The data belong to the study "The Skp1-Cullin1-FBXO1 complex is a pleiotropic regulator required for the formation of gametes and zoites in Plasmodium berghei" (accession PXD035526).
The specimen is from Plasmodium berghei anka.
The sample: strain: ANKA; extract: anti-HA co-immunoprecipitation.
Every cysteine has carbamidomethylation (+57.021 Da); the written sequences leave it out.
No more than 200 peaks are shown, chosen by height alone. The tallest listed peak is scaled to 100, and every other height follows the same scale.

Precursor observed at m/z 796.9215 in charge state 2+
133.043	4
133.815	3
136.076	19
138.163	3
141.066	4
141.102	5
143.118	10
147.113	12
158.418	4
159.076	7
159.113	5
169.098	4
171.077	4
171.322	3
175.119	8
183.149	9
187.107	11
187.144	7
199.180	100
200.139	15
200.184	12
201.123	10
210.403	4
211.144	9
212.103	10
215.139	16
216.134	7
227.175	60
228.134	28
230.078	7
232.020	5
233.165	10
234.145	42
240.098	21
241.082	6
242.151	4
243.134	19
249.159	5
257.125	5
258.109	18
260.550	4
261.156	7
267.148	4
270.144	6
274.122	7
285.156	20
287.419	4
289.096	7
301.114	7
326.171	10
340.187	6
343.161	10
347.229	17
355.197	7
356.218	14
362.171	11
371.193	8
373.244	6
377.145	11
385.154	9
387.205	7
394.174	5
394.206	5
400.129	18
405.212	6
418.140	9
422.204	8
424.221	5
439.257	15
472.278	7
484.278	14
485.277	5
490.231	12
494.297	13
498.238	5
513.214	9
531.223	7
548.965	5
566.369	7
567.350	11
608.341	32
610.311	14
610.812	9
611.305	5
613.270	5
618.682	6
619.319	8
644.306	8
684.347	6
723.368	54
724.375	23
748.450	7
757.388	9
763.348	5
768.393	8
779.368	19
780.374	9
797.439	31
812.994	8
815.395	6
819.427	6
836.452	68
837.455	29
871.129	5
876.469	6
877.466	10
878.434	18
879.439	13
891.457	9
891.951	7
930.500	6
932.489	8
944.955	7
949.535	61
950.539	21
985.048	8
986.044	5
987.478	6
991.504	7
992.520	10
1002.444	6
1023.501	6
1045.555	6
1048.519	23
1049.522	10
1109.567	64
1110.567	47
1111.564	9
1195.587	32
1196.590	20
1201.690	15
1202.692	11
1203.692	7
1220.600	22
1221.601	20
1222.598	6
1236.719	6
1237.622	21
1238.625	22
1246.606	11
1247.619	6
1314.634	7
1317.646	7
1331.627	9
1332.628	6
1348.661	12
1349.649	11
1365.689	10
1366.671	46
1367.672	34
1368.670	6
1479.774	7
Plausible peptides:
1. LLEQCLLDNFISK	confident
Theoretical neutral mass: 1591.8280 Da
Precursor mass error: +0.3 ppm
Matched intensity: 60%
Measured neutral mass: 1591.828 Da
Stretches of unproven order: none
Fragment annotation: y1 at 147.113, y2 at 234.145, y3 at 347.229, y4 at 494.297, y5 at 608.341, y6 at 723.368, y7 at 836.452, y8 at 949.535, y9 at 1109.567, y10 at 1237.622, y10 2+ at 619.319, y11 at 1366.671, b2 at 227.175, b3 at 356.218, b4 at 484.278, b5 at 644.306, b6 at 757.388, b10 at 1246.606, y2-H2O at 216.134, y7-NH3 at 819.427, y10-NH3 at 1220.600, y10-H2O 2+ at 610.311, y11-H2O at 1348.661, a2 at 199.180, internal IS at 201.123, internal LE-CO at 215.139, internal DN at 230.078, internal FI-CO at 233.165, internal EQ-H2O at 240.098, internal LE at 243.134, internal EQ at 258.109, internal FI at 261.156, internal CL at 274.122, internal QC at 289.096, internal LDN at 343.161, internal LEQ at 371.193, internal DNF at 377.145, internal CLL at 387.205, internal EQC-H2O at 400.129, internal EQC at 418.140, internal LDNF at 490.231, internal LEQC at 531.223, Imm-C(cam) at 133.043, a2 isotope at 200.184, b4 isotope at 485.277, y10-H2O 2+ isotope at 610.812, y10-H2O 2+ 2nd isotope at 611.305, y6 isotope at 724.375, y7 isotope at 837.455, y8 isotope at 950.539, y9 isotope at 1110.567, y9 2nd isotope at 1111.564, y10-NH3 isotope at 1221.601, y10-NH3 2nd isotope at 1222.598, y10 isotope at 1238.625, b10 isotope at 1247.619, y11-H2O isotope at 1349.649, y11 isotope at 1367.672, y11 2nd isotope at 1368.670